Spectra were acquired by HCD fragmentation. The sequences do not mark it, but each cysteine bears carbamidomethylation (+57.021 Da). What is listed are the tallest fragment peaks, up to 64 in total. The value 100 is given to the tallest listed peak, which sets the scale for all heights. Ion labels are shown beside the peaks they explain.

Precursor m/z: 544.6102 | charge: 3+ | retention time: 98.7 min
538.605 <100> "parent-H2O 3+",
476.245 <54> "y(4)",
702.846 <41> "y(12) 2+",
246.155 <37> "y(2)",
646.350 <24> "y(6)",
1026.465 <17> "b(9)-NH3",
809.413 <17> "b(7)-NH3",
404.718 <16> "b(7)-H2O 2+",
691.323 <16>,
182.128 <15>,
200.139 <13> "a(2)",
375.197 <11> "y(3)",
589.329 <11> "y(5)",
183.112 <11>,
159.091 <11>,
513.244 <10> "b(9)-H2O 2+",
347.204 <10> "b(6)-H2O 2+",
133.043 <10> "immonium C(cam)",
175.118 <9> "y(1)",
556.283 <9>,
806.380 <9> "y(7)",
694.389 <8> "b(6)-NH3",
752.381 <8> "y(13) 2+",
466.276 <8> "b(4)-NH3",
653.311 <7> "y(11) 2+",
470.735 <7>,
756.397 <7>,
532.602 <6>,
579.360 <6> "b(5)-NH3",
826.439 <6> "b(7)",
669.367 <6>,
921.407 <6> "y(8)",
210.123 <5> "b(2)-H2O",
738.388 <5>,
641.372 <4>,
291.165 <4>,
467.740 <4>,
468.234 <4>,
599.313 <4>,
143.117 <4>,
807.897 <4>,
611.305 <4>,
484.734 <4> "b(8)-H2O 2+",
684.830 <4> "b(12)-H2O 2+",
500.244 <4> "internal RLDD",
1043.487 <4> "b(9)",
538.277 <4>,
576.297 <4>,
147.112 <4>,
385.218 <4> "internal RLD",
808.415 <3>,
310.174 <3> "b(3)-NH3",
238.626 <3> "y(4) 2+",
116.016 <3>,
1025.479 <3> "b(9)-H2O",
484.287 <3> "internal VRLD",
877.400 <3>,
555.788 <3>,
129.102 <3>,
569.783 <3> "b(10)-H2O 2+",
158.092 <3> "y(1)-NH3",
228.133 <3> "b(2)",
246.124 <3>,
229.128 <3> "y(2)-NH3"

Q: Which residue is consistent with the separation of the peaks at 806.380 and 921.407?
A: Between the peaks lies a gap of 115.027, matching aspartate (D), for which the residue mass is 115.027.

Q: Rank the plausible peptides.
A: QVVRLDDCGLTEAR
Assignment confidence: 99%

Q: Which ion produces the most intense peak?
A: The annotation at m/z 538.605 is parent-H2O 3+, which stands for the whole peptide after loss of water.

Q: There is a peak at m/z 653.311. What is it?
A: m/z 653.311, ion y(11) 2+, the last 11 residues (RLDDCGLTEAR), charge 2+.

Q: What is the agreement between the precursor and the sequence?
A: The calculated value is m/z 544.6105, and the resulting error is -0.6 ppm.

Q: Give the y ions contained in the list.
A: y1, y2, y3, y4, y5, y6, y7, y8, y11, y12 and y13.